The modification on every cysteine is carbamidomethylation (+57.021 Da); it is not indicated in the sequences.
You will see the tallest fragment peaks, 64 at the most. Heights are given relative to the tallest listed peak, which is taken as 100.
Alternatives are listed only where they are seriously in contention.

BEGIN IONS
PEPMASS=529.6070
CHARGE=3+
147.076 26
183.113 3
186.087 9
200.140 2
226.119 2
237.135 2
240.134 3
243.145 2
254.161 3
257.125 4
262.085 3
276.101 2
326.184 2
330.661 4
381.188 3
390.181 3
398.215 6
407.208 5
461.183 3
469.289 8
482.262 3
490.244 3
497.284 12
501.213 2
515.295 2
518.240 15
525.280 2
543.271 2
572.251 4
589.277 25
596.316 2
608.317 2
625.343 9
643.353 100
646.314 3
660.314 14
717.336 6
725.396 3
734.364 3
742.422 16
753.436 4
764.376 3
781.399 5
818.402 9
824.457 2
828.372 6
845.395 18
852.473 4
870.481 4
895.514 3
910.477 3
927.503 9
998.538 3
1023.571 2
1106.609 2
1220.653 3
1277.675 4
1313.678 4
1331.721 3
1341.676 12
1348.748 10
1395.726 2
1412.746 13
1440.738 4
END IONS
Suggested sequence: KNM[+15.9949]QAAGQVPRGSVQ (confidence 99%)
Mods: oxidation on M3
Formula: C64H111N23O22S
Calculated mass: 1585.7995 Da
Error: -0.2 ppm
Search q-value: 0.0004
Organism: Caenorhabditis elegans
Cleavage: one end was not made by the enzyme
Matched peaks:
m/z 147.076: y1
m/z 186.087: GQ internal
m/z 226.119: b2-NH3
m/z 243.145: b2
m/z 254.161: PR internal
m/z 257.125: AGQ internal
m/z 262.085: NM[+15.9949] internal
m/z 276.101: M[+15.9949]Q internal
m/z 326.184: b3-CH4SO
m/z 330.661: b6 2+
m/z 390.181: b3
m/z 398.215: PRGS internal
m/z 461.183: NM[+15.9949]QA internal
m/z 490.244: a4
m/z 497.284: PRGSV internal
m/z 501.213: b4-NH3
m/z 518.240: b4
m/z 525.280: b5-CH4SO
m/z 572.251: b5-NH3
m/z 589.277: b5
m/z 596.316: b6-CH4SO
m/z 625.343: y6-H2O
m/z 643.353: y6
m/z 660.314: b6
m/z 717.336: b7
m/z 725.396: y7-NH3
m/z 742.422: y7
m/z 781.399: b8-CH4SO
m/z 828.372: b8-NH3
m/z 845.395: b8
m/z 852.473: y8-H2O
m/z 870.481: y8
m/z 910.477: y9-NH3
m/z 927.503: y9
m/z 998.538: y10
m/z 1277.675: b13-CH4SO
m/z 1313.678: a13
m/z 1341.676: b13
m/z 1412.746: a14
m/z 1440.738: b14

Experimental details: The sample was prepared from Caenorhabditis elegans. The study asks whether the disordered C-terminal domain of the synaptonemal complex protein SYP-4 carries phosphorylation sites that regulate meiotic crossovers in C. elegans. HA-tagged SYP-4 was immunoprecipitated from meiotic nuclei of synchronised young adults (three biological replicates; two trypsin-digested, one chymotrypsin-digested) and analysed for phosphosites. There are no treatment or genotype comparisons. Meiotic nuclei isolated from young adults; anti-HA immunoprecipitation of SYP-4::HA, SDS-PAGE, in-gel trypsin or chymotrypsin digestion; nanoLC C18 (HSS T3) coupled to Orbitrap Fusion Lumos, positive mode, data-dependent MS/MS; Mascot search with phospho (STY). Sample conditions: strain: syp-4::ha(ie29); gfp::cosa-1(meIs8); genotype: HA-tagged SYP-4, GFP-tagged COSA-1; material: meiotic nuclei from germline; time: young adult (48 hours after L1); medium: peptone-enriched nematode growth medium with E. coli OP50; treatment: bait: anti-HA antibody (SYP-4::HA); extract: anti-HA immunoprecipitation, in-gel digestion. Protease for the digest: chymotrypsin.